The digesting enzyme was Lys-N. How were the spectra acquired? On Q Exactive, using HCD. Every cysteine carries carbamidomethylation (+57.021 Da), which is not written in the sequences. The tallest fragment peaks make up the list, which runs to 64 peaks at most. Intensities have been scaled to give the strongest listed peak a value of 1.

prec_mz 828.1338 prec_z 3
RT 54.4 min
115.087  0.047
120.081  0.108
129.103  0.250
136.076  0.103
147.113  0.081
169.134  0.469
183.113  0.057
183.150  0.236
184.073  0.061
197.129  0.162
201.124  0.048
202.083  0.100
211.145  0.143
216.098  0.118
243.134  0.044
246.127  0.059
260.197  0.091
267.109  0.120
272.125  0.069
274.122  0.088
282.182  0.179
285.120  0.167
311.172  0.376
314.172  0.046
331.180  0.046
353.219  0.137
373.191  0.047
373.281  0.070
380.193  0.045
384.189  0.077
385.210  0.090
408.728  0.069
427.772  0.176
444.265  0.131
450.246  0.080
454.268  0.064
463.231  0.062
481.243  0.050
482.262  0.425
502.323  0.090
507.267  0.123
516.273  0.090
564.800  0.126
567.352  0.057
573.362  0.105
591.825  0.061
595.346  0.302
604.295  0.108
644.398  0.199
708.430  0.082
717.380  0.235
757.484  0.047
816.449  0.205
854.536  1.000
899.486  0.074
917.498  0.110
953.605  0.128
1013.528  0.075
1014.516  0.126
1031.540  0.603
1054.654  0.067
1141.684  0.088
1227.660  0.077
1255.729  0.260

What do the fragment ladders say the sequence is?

Converting the precursor at m/z 828.1338 (3+) to neutral mass gives 2481.380 Da.

y ladder (C-terminus first), start = water + proton (19.018):
y1 147.113: +128.095 = K
y2 260.197: +113.084 = L/I
y3 373.281: +113.084 = L/I
y4 502.323: +129.042 = E
y5 573.362: +71.039 = A
y6 644.398: +71.036 = A
y7 757.484: +113.086 = L/I
y8 854.536: +97.052 = P
y9 953.605: +99.069 = V
y10 1054.654: +101.049 = T
y11 1141.684: +87.030 = S
y12 1255.729: +114.045 = N
MH+ exceeds the last y ion by 1226.66, corresponding to a gap, left open

b series, reading in from the N-terminus, initial value a proton (1.007):
b ion 331.180: +330.173 = a gap, left open
b ion 444.265: +113.085 = L/I
b ion 604.295: +160.030 = C(+57.02)
b ion 717.380: +113.085 = L/I
b ion 816.449: +99.069 = V
b ion 917.498: +101.049 = T
b ion 1031.540: +114.042 = N
b ion 1227.660: +196.120 = a gap that fits P + V (order open)

That gives <330.173>LCLVTN<196.120>NSTVPLAAELLK; these steps do not settle the rest. Each L may be isoleucine.

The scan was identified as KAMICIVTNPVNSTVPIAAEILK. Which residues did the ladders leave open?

330.173 Da is KAM, whose residues add up to 330.173.
196.120 Da is PV, whose residues add up to 196.121.
Its calculated mass is 2481.370 Da, and the precursor gives 2481.380.

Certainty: 0.99
Ion assignments:
m/z 129.10: y1-H2O
m/z 147.11: y1
m/z 169.13: int(PV-CO)
m/z 183.11: b2-NH3
m/z 183.15: int(PI-CO)
m/z 184.07: int(NS-H2O)
m/z 197.13: int(PV)
m/z 201.12: int(VT)
m/z 202.08: int(NS)
m/z 211.15: int(PI)
m/z 216.10: int(TN)
m/z 243.13: int(EI)
m/z 246.13: int(IC-CO)
m/z 260.20: y2
m/z 272.13: int(AAE)
m/z 274.12: int(IC)
m/z 282.18: int(PIA)
m/z 311.17: int(NPV)
m/z 314.17: int(AEI)
m/z 331.18: b3
m/z 353.22: int(PIAA)
m/z 373.19: int(CIV)
m/z 373.28: y3
m/z 385.21: int(STVP)
m/z 408.73: b7++
m/z 427.77: y8++
m/z 444.27: b4
m/z 450.25: b8-H2O++
m/z 482.26: int(PIAAE)
m/z 502.32: y4
m/z 507.27: b9-H2O++
m/z 516.27: b9++
m/z 564.80: b10++
m/z 573.36: y5
m/z 595.35: int(PIAAEI)
m/z 604.30: b5
m/z 644.40: y6
m/z 717.38: b6
m/z 757.48: y7
m/z 816.45: b7
m/z 854.54: y8
m/z 899.49: b8-H2O
m/z 917.50: b8
m/z 953.61: y9
m/z 1013.53: b9-H2O
m/z 1014.52: b9-NH3
m/z 1031.54: b9
m/z 1054.65: y10
m/z 1141.68: y11
m/z 1227.66: b11
m/z 1255.73: y12